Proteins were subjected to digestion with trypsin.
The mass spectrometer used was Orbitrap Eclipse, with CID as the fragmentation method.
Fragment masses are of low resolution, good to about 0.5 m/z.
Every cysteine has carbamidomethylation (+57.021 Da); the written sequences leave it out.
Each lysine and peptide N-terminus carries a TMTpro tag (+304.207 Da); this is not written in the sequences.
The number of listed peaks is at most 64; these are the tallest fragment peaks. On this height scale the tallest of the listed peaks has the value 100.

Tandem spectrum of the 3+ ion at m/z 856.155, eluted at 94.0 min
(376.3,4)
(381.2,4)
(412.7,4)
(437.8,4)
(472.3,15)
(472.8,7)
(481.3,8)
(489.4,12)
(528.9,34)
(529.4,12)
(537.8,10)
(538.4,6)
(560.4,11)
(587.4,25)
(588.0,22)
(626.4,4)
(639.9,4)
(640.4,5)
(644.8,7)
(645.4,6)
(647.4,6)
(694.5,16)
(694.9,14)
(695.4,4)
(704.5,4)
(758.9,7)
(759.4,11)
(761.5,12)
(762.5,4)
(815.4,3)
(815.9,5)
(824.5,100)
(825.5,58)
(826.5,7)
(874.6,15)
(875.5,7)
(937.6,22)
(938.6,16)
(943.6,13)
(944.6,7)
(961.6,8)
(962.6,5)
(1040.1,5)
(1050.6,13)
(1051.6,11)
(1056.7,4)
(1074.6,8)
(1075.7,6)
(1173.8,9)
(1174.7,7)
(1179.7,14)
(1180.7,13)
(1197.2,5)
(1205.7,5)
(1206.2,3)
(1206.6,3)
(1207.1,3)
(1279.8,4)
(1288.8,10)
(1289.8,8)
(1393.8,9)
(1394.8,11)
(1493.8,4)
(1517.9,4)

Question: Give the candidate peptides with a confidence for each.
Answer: ALASGGLSLVDVELLPTHGGSIR
How sure: 99%

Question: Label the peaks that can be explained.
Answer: 376.3 (b1); 412.7 (y8^2+); 481.3 (b8^2+); 489.4 (y5 or b2); 528.9 (b9-H2O^2+); 560.4 (b3); 587.4 (b10^2+); 626.4 (y6); 639.9 (y12^2+); 647.4 (b4); 694.5 (b12^2+); 704.5 (b5); 759.4 (b13^2+); 761.5 (b6); 762.5 (b6 M+1); 815.4 (b14^2+); 824.5 (y8); 825.5 (y8 M+1); 874.6 (b7); 875.5 (b7 M+1); 937.6 (y9); 938.6 (y9 M+1); 943.6 (b8-H2O); 944.6 (b8-H2O M+1); 961.6 (b8); 962.6 (b8 M+1); 1050.6 (y10); 1056.7 (b9-H2O); 1074.6 (b9); 1075.7 (b9 M+1); 1173.8 (b10); 1174.7 (b10 M+1); 1179.7 (y11); 1288.8 (b11); 1289.8 (b11 M+1); 1393.8 (y13)

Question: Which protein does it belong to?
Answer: Methyltransferase, putative (KY5_0156c, A0A291Q106), residues 232 to 254.

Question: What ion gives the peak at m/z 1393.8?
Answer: That peak, m/z 1393.8, is y13: the last 13 residues (DVELLPTHGGSIR), charge 1+.

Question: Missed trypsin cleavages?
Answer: No.